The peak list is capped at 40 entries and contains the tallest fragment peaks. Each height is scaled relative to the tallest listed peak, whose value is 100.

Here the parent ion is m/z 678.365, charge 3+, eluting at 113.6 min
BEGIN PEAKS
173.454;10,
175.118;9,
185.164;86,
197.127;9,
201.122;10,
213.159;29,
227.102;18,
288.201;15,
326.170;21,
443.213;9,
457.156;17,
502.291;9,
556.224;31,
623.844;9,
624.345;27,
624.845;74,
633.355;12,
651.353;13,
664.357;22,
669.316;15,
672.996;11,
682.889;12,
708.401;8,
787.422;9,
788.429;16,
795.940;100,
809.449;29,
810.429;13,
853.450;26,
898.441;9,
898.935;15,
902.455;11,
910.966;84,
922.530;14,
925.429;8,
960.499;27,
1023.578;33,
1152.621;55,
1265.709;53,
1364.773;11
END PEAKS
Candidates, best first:
- IVDDPEVIETITYKELR: 99%
Modifications: none; Formula: C91H149N21O31; Intensity explained: 80%; Backbone bonds with an ion: 13 of 16; Neutral mass: 2032.073 Da
Peaks accounted for:
| m/z | ion |
|---|---|
| 795.940 | y(13)²⁺ |
| 185.164 | a(2) |
| 910.966 | y(15)²⁺ |
| 624.845 | y(10)-NH3²⁺ |
| 1152.621 | y(9) |
| 1265.709 | y(10) |
| 1023.578 | y(8) |
| 213.159 | b(2) |
| 809.449 | y(6) |
| 624.345 | y(10)-H2O²⁺ |
| 960.499 | y(16)²⁺ |
| 853.450 | y(14)²⁺ |
| 326.170 | PEV internal |
| 227.102 | PE internal |
| 457.156 | DDPE internal |
| 288.201 | y(2) |
| 922.530 | y(7) |
| 682.889 | y(11)²⁺ |
| 633.355 | y(10)²⁺ |
| 902.455 | y(15)-NH3²⁺ |
| 1364.773 | y(11) |
| 175.118 | y(1) |
| 787.422 | y(13)-NH3²⁺ |
| 443.213 | b(4) |
| 708.401 | y(5) |

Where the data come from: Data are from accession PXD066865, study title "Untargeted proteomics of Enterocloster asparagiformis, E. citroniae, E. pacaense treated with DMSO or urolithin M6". Sample conditions: material: cell lysate; treatment: vehicle (DMSO); time: 4 h. Digested with trypsin. Note that the instrument was Orbitrap Fusion.